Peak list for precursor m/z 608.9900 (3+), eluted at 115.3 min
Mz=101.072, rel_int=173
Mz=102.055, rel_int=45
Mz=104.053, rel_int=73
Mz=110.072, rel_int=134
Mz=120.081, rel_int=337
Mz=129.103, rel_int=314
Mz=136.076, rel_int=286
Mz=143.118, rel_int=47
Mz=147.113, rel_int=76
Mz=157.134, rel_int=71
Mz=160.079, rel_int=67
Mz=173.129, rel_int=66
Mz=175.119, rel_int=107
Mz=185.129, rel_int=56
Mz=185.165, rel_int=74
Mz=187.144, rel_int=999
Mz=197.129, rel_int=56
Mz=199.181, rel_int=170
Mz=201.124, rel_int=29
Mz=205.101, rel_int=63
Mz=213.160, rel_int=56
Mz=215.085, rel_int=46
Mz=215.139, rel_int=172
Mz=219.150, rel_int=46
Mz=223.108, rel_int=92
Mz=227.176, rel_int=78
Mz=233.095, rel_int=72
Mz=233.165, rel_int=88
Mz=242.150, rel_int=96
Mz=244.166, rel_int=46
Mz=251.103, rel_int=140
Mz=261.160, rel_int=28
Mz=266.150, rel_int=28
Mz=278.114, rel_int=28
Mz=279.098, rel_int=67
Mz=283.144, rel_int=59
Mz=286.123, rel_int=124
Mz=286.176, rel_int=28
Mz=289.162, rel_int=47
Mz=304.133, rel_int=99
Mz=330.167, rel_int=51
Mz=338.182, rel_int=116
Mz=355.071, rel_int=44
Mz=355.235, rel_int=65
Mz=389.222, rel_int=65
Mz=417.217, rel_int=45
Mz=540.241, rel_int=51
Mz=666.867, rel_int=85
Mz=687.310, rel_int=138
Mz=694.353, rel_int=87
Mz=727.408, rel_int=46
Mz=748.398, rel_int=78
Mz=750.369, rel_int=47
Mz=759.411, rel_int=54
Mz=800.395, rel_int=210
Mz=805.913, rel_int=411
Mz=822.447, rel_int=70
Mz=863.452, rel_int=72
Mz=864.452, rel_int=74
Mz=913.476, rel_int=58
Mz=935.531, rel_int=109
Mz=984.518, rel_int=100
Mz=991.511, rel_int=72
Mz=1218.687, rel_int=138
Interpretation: TIDYNPSVIKYLENR
Assignment confidence: near certain, 99%
Intensity explained: 45%
From protein: pre-mRNA 3' end processing protein WDR33 (WDR33, Q9C0J8)
Position in protein: 56-70
Measured neutral mass: 1823.948 Da
Annotation:
ion	m/z
y1	175.12
y2	289.16
y4++	266.15
y5	694.35
y6	822.45
y7	935.53
y10	1218.69
y11++	666.87
y12++	748.40
y13++	805.91
b2	215.14
b3	330.17
b2-H2O	197.13
a2	187.14
internal-VI-CO	185.17
internal-VI	213.16
internal-DY-CO	251.10
internal-YN	278.11
internal-DY	279.10
imm. E	102.06
imm. Y	136.08

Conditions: Sampled organism(s): Homo sapiens. Experimental condition: strain: K562; material: nuclear fraction; extract: total protein; method: nanoLC-MS/MS Q Exactive Plus, data-dependent. The proteins underwent trypsin digestion. Ions fragmented via HCD.